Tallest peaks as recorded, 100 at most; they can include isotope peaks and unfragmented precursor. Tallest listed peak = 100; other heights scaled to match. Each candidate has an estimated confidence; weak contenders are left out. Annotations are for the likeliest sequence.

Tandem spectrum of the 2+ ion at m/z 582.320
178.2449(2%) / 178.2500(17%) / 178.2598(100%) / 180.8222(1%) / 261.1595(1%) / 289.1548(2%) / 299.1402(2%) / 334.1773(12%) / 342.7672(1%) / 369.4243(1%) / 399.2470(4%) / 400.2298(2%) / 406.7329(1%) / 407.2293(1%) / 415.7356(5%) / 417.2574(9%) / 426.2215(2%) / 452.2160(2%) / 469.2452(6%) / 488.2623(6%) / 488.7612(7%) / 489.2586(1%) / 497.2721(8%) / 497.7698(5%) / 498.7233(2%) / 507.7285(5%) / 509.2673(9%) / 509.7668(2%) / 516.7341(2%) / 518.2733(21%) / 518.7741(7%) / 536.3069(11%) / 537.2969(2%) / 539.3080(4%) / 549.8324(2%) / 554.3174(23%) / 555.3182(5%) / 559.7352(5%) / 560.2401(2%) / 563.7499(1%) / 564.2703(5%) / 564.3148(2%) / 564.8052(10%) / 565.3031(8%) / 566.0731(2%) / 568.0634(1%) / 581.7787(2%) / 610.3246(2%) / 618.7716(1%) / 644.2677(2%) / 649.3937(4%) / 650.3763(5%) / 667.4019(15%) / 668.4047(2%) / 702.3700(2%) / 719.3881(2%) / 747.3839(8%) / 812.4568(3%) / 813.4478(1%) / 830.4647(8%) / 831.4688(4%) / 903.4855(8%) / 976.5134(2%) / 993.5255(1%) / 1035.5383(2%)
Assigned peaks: y2 +NK (261.1595) | y3 +R (417.2574) | y4 +H (554.3174) | y5 +I (667.4019) | y6 +Y (830.4647) | y6++ (415.7356) | y7 +Y (993.5255) | y7++ (497.2721) | b3 +GLY (334.1773) | b5 +YI (610.3246) | b6 +H (747.3839) | b7 +R (903.4855) | b8++ +N (509.2673) | y3-H2O (399.2470) | y3-NH3 (400.2298) | y4-H2O (536.3069) | y5-NH3 (650.3763) | a6 (719.3881) | y7++ iso1 (497.7698) | b8++ iso1 (509.7668) | y4 iso1 (555.3182) | y5 iso1 (668.4047) | y6 iso1 (831.4688)
Sequence: GLYYIHRNK
Estimated probability: 99%
Modifications: none; Theoretical neutral mass: 1162.6247 Da; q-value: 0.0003; Protein's organism: Homo sapiens; Stretches of unproven order: G1-L2

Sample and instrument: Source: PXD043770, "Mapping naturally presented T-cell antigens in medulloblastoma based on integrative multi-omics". Sample species: Homo sapiens. Sample details: material: brain tumor tissue; clinical group: medulloblastoma; extract: HLA class I immunoprecipitation (W6/32). No digest: the peptides were measured without adding a protease. Instrument and fragmentation method: Orbitrap Fusion Lumos, CID.